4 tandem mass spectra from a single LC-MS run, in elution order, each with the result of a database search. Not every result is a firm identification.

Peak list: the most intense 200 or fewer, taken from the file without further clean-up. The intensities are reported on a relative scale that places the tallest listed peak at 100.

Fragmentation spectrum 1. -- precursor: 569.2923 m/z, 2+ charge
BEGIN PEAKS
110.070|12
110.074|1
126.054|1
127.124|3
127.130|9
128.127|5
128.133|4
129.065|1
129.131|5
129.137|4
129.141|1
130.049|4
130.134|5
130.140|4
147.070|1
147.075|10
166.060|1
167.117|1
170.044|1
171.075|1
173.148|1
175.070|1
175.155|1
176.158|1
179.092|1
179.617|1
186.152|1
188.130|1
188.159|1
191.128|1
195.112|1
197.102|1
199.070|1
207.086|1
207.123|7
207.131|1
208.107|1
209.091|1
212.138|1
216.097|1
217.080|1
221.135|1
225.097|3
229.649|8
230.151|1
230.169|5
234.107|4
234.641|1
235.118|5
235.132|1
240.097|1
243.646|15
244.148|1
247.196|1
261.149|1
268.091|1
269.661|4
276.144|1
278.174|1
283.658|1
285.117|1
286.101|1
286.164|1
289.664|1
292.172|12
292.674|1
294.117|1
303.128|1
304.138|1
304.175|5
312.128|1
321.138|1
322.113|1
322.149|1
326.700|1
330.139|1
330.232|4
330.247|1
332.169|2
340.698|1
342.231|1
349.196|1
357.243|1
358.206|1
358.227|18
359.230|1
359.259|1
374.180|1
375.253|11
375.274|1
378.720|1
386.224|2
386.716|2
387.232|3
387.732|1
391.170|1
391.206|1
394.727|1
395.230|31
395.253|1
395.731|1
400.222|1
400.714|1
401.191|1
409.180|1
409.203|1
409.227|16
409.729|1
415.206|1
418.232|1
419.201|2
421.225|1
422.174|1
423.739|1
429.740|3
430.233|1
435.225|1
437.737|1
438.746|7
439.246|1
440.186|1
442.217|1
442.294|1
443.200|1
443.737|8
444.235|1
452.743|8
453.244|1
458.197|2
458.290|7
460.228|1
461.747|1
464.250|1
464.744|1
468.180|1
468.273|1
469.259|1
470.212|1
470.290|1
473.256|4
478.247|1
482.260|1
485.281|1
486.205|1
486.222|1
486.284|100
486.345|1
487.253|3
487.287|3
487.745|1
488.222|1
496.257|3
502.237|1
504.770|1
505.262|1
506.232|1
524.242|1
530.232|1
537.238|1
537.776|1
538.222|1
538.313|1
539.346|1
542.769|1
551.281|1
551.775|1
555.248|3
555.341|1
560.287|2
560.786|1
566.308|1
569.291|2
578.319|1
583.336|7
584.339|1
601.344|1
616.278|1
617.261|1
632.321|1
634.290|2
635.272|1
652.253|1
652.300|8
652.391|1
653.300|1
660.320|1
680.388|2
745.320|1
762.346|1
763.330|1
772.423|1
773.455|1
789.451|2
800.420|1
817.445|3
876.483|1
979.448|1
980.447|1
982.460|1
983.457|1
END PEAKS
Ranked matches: {"(+229.16)-QQPPHSSQ": "firm, 99%"}
PTMs: a TMT 6/10/11-plex tag on the N-terminus; Molecular formula: C45[13C]4H77N14[15N]O16; Bonds covered: 7 of 7; Observed mass: 1136.570 Da; Specificity: one end was not made by the enzyme; Residues whose order the peaks leave open: none
Assignments: 110.070 is imm H | 127.124 is reporter ion | 127.130 is reporter ion | 128.127 is reporter ion | 128.133 is reporter ion | 129.065 is y1-H2O | 129.131 is reporter ion | 129.137 is reporter ion | 129.141 is reporter ion | 130.134 is reporter ion | 130.140 is reporter ion | 147.075 is y1 | 167.117 is internal PP-CO | 175.070 is internal SS | 195.112 is internal PP | 197.102 is internal HS-CO | 207.086 is internal HS-H2O | 207.123 is internal PH-CO | 216.097 is y2-H2O | 217.080 is y2-NH3 | 225.097 is internal HS | 230.169 is tag ion | 234.107 is y2 | 235.118 is internal PH | 294.117 is internal HSS-H2O | 303.128 is y3-H2O | 304.138 is internal PHS-H2O | 312.128 is internal HSS | 321.138 is y3 | 322.149 is internal PHS | 330.232 is a1 | 332.169 is internal PPH | 358.227 is b1 | 359.230 is b1 iso1 | 400.222 is b5-H2O++ | 400.714 is b5-NH3++ | 409.180 is internal PHSS | 409.227 is b5++ | 409.729 is b5++ iso1 | 419.201 is internal PPHS | 440.186 is y4-H2O | 443.737 is b6-H2O++ | 444.235 is b6-H2O++ iso1 | 452.743 is b6++ | 453.244 is b6++ iso1 | 458.197 is y4 | 458.290 is a2 | 460.228 is internal QPPH | 468.273 is b2-H2O | 469.259 is b2-NH3 | 486.284 is b2 | 487.253 is b7-H2O++ | 487.287 is b2 iso1 | 487.745 is b7-NH3++ | 496.257 is b7++ | 506.232 is internal PPHSS | 537.238 is y5-H2O | 538.222 is y5-NH3 | 555.248 is y5 | 555.341 is a3 | 560.287 is parent-H2O++ | 560.786 is parent-H2O++ iso1 | 566.308 is b3-NH3 | 569.291 is parent++ | 583.336 is b3 | 584.339 is b3 iso1 | 634.290 is y6-H2O | 635.272 is y6-NH3 | 652.300 is y6 | 652.391 is a4 | 653.300 is y6 iso1 | 680.388 is b4 | 762.346 is y7-H2O | 763.330 is y7-NH3 | 789.451 is a5 | 800.420 is b5-NH3 | 817.445 is b5

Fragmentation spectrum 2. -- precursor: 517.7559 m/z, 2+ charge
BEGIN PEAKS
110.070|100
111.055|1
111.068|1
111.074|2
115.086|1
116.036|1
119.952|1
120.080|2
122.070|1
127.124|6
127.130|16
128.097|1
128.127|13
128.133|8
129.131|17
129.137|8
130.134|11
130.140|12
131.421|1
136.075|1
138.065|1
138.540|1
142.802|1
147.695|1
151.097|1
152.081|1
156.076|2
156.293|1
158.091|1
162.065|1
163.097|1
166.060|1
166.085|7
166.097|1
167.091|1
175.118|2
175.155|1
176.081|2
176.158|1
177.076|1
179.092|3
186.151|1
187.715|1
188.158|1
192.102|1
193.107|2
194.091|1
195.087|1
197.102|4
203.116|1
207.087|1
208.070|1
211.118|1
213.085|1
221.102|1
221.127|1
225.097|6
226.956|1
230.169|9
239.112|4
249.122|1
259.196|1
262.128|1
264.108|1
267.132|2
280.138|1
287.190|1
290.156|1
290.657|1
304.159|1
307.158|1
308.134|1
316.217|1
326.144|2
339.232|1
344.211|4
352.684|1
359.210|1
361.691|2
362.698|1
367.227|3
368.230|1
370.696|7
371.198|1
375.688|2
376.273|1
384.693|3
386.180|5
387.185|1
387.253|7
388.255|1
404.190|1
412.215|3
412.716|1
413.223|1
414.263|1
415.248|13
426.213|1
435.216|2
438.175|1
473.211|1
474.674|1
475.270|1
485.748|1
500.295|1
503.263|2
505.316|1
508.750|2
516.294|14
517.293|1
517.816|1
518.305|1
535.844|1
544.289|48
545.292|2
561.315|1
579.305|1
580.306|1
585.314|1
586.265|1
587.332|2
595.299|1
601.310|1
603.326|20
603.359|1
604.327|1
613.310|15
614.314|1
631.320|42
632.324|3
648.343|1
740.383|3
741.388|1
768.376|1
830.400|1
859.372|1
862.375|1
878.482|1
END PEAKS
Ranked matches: {"(+229.16)-GGAESHTF": "firm, 99%"}
PTMs: a TMT 6/10/11-plex tag on the N-terminus; Molecular formula: C42[13C]4H68N11[15N]O15; Bonds covered: 7 of 7; Observed mass: 1033.497 Da; Specificity: one end was not made by the enzyme; Residues whose order the peaks leave open: none
Assignments: 110.070 is imm H | 111.074 is imm H iso1 | 120.080 is imm F | 127.124 is reporter ion | 127.130 is reporter ion | 128.127 is reporter ion | 128.133 is reporter ion | 129.131 is reporter ion | 129.137 is reporter ion | 130.134 is reporter ion | 130.140 is reporter ion | 166.085 is y1 | 197.102 is internal SH-CO | 207.087 is internal SH-H2O | 211.118 is internal HT-CO | 221.102 is internal HT-H2O | 225.097 is internal SH | 230.169 is tag ion | 239.112 is internal HT | 249.122 is y2-H2O | 259.196 is a1 | 267.132 is y2 | 287.190 is b1 | 308.134 is internal SHT-H2O | 316.217 is a2 | 326.144 is internal SHT | 344.211 is b2 | 375.688 is b6-H2O++ | 384.693 is b6++ | 386.180 is y3-H2O | 387.185 is y3-H2O iso1 | 387.253 is a3 | 388.255 is a3 iso1 | 404.190 is y3 | 415.248 is b3 | 426.213 is b7-H2O++ | 435.216 is b7++ | 473.211 is y4-H2O | 508.750 is parent-H2O++ | 516.294 is a4 | 517.293 is a4 iso1 | 544.289 is b4 | 545.292 is b4 iso1 | 603.326 is a5 | 604.327 is a5 iso1 | 613.310 is b5-H2O | 614.314 is b5-H2O iso1 | 631.320 is b5 | 632.324 is b5 iso1 | 740.383 is a6 | 741.388 is a6 iso1 | 768.376 is b6

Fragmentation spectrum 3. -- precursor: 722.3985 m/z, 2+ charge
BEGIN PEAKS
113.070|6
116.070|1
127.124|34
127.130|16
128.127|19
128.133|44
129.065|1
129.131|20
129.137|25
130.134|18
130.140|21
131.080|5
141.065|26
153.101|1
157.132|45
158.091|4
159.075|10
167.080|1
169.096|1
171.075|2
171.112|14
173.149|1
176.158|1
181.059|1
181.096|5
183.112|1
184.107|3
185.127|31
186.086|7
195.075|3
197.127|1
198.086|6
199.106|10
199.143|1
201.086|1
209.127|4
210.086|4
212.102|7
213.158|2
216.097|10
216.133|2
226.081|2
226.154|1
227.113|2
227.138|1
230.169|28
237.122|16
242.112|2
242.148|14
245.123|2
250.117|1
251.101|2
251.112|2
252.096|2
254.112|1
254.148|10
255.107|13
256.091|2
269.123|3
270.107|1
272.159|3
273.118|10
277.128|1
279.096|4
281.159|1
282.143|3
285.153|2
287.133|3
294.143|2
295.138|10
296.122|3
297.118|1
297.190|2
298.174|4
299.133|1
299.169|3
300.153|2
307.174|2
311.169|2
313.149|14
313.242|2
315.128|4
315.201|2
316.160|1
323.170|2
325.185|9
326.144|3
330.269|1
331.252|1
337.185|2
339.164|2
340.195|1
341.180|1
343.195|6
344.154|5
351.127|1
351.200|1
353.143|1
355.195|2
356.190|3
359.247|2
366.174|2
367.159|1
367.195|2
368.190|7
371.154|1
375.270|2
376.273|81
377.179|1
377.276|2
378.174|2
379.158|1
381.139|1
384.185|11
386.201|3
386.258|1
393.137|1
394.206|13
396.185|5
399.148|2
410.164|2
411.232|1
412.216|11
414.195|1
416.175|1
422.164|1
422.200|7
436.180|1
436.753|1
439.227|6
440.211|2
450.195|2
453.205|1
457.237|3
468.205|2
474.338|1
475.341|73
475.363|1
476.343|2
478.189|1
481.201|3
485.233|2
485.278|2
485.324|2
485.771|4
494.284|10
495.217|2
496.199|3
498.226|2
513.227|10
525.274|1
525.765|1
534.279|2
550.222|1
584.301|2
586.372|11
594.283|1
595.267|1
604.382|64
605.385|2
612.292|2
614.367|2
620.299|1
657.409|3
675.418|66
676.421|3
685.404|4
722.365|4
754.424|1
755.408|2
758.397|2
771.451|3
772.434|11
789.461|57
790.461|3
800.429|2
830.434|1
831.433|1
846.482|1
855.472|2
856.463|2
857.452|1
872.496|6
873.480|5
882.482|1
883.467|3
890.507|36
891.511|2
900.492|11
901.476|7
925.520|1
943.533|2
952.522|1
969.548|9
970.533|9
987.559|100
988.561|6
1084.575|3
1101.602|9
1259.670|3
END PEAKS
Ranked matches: {"ALGTNPTNAEVK(+229.16)": "firm, 99%"}
PTMs: a TMT 6/10/11-plex tag on K12; Molecular formula: C59[13C]4H107N16[15N]O21; Bonds covered: 10 of 11; Observed mass: 1442.782 Da; Residues whose order the peaks leave open: A1-L2
Assignments: 127.124 is reporter ion | 127.130 is reporter ion | 128.127 is reporter ion | 128.133 is reporter ion | 129.131 is reporter ion | 129.137 is reporter ion | 130.134 is reporter ion | 130.140 is reporter ion | 131.080 is internal GT-CO | 141.065 is internal GT-H2O | 157.132 is a2 | 158.091 is internal NA-CO | 159.075 is internal GT | 171.112 is internal LG | 181.096 is internal PT-H2O | 184.107 is internal NP-CO | 185.127 is b2 | 186.086 is internal NA | 198.086 is internal TN-H2O | 199.106 is internal PT | 201.086 is internal AE | 212.102 is internal NP | 216.097 is internal TN | 230.169 is tag ion | 242.148 is b3 | 254.148 is internal LGT-H2O | 255.107 is internal GTN-H2O | 269.123 is internal TNA-H2O | 272.159 is internal LGT | 273.118 is internal GTN | 282.143 is internal AEV-H2O | 287.133 is internal TNA | 295.138 is internal TNP-H2O | 297.118 is internal NAE-H2O | 300.153 is internal AEV | 313.149 is internal TNP | 315.128 is internal NAE | 315.201 is a4 | 325.185 is b4-H2O | 343.195 is b4 | 359.247 is y1-NH3 | 376.273 is y1 | 377.276 is y1 iso1 | 384.185 is internal PTNA | 386.201 is internal LGTN | 414.195 is internal TNPT | 416.175 is internal TNAE | 436.753 is y6-H2O++ | 439.227 is b5-H2O | 440.211 is b5-NH3 | 457.237 is b5 | 475.341 is y2 | 476.343 is y2 iso1 | 485.278 is y7-H2O++ | 485.771 is y7-NH3++ | 494.284 is y7++ | 513.227 is internal PTNAE | 586.372 is y3-H2O | 604.382 is y3 | 605.385 is y3 iso1 | 612.292 is internal PTNAEV | 657.409 is y4-H2O | 675.418 is y4 | 676.421 is y4 iso1 | 771.451 is y5-H2O | 772.434 is y5-NH3 | 789.461 is y5 | 790.461 is y5 iso1 | 872.496 is y6-H2O | 873.480 is y6-NH3 | 890.507 is y6 | 891.511 is y6 iso1 | 969.548 is y7-H2O | 970.533 is y7-NH3 | 987.559 is y7 | 988.561 is y7 iso1 | 1084.575 is y8-NH3 | 1101.602 is y8 | 1259.670 is y10

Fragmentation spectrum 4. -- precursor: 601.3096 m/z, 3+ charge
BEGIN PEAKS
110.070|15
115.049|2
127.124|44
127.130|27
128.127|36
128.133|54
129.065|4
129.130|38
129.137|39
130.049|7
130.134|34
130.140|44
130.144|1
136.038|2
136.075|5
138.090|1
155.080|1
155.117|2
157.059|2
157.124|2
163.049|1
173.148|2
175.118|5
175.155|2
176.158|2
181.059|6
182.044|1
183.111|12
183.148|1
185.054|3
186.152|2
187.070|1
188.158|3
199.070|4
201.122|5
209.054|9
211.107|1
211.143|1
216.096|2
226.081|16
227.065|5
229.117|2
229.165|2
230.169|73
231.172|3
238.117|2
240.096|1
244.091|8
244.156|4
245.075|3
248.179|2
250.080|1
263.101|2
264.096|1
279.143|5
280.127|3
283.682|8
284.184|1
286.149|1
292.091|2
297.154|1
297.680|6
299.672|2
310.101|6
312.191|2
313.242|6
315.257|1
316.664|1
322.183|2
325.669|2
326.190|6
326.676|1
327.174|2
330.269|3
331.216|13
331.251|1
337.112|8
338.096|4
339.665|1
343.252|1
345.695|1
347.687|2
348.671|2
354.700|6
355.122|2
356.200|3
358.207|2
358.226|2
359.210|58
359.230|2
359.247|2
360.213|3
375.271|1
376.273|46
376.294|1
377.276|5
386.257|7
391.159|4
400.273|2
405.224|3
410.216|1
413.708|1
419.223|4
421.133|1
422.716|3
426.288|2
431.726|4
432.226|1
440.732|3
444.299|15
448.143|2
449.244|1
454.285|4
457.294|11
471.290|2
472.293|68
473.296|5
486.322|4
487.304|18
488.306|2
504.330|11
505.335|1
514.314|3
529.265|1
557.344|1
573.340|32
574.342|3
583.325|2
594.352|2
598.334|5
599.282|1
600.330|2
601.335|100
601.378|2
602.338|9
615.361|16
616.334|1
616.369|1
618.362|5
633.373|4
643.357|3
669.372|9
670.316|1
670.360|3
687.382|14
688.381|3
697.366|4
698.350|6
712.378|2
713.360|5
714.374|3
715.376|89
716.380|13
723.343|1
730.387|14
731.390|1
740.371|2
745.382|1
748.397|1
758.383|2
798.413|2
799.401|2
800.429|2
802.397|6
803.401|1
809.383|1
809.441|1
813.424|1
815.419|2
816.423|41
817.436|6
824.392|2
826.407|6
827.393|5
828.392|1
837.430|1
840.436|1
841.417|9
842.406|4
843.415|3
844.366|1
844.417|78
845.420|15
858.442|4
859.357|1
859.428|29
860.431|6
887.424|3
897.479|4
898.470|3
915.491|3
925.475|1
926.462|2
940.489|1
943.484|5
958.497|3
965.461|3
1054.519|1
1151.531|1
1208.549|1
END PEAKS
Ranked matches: no reliable match
Observed mass: 1800.907 Da

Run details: They suggest casein labelled with tandem mass tags (TMT) and measured in four runs, possibly as a method or standard test. For digestion, trypsin was used. Fragmentation type: HCD.